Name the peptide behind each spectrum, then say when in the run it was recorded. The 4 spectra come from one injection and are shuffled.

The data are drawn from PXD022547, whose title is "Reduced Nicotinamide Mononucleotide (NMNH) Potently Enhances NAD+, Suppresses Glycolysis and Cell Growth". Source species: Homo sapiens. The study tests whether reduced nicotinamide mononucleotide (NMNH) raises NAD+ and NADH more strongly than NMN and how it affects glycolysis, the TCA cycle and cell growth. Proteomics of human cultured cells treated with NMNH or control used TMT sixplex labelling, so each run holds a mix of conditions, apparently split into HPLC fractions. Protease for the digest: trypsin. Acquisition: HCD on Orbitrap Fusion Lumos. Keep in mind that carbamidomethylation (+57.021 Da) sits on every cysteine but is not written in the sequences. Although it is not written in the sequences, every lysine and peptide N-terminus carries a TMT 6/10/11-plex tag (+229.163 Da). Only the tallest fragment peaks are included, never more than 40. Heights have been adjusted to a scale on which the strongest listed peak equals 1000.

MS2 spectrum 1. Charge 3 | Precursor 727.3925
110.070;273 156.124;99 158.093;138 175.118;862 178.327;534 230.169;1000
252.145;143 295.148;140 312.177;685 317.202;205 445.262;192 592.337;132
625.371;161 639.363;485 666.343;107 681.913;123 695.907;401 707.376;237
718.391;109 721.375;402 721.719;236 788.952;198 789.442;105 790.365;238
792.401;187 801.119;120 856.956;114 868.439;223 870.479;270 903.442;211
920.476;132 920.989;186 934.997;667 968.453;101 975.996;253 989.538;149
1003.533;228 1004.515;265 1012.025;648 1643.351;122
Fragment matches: {"175.118": "y1", "312.177": "y2", "790.365": "y5", "903.442": "y6", "317.202": "b1", "445.262": "b2", "592.337": "b3", "721.375": "b4", "792.401": "b5", "920.476": "b6", "639.363": "b7^2", "695.907": "b8^2", "788.952": "b9^2", "870.479": "b10^2", "934.997": "b11^2", "1003.533": "b12^2", "158.093": "y1-17", "295.148": "y2-17", "721.719": "precursor-17^3", "110.070": "immonium H", "230.169": "tag ion"}
Likeliest peptide: SQFEAQKIWYEHR, 0.99
Elution time: 43.5 minutes

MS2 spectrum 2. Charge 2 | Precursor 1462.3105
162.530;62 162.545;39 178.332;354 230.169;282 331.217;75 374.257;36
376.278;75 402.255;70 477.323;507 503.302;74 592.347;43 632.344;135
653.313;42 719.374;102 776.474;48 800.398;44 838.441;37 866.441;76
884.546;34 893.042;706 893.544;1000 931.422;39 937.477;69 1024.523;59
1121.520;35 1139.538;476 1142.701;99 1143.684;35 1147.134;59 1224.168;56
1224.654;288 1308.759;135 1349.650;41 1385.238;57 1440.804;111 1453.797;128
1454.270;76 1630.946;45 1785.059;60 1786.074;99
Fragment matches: {"376.278": "y1", "477.323": "y2", "592.347": "y3", "776.474": "y5", "1142.701": "y9", "1785.059": "y14", "893.042": "y14^2", "331.217": "b1", "402.255": "b2", "503.302": "b3", "632.344": "b4", "719.374": "b5", "866.441": "b6", "937.477": "b7", "1024.523": "b8", "1139.538": "b9", "1224.168": "b21^2", "884.546": "y14-17^2", "1121.520": "b9-18", "374.257": "a2", "1453.797": "precursor-17^2", "230.169": "tag ion", "893.544": "y14^2 13C", "1786.074": "y14 13C"}
Likeliest peptide: TATESFASDPILYRPVAVALDTK, 0.99
Elution time: 82.3 minutes

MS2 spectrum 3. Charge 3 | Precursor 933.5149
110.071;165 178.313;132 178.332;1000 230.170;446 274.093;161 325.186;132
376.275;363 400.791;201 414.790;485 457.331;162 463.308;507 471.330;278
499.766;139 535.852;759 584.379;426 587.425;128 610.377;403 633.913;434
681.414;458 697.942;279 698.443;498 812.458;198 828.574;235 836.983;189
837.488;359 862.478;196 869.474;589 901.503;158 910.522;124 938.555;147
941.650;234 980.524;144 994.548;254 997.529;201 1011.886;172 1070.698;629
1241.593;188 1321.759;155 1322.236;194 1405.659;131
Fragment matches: {"376.275": "y1", "463.308": "y2", "610.377": "y3", "681.414": "y4", "812.458": "y5", "869.474": "y6", "997.529": "y7", "1241.593": "y9", "587.425": "b1", "828.574": "b3", "414.790": "b3^2", "941.650": "b4", "471.330": "b4^2", "1070.698": "b5", "535.852": "b5^2", "584.379": "b6^2", "633.913": "b7^2", "697.942": "b8^2", "836.983": "b10^2", "901.503": "b11^2", "325.186": "internal PVQ", "230.170": "tag ion", "837.488": "b10^2 13C"}
Likeliest peptide: KQLIEPVQYDEQGMAFSK, 0.99
Elution time: 67.1 minutes

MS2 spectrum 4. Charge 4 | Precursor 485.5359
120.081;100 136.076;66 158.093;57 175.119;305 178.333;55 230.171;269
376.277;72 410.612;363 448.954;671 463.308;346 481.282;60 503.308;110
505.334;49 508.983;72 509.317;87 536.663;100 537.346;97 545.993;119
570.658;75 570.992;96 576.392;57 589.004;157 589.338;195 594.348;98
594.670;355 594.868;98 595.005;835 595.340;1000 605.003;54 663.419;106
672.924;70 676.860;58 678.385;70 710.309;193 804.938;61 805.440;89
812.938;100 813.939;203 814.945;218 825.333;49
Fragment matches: {"175.119": "y1", "710.309": "y5", "825.333": "y6", "676.860": "y9^2", "410.612": "b5^3", "672.924": "b6^2", "448.954": "b6^3", "503.308": "b7^3", "545.993": "b8^3", "589.004": "b9^3", "158.093": "y1-17", "481.282": "precursor-17^4", "136.076": "immonium Y", "230.171": "tag ion", "589.338": "b9^3 13C"}
Likeliest peptide: KGKLDDYQER, 0.99
Elution time: 30.2 minutes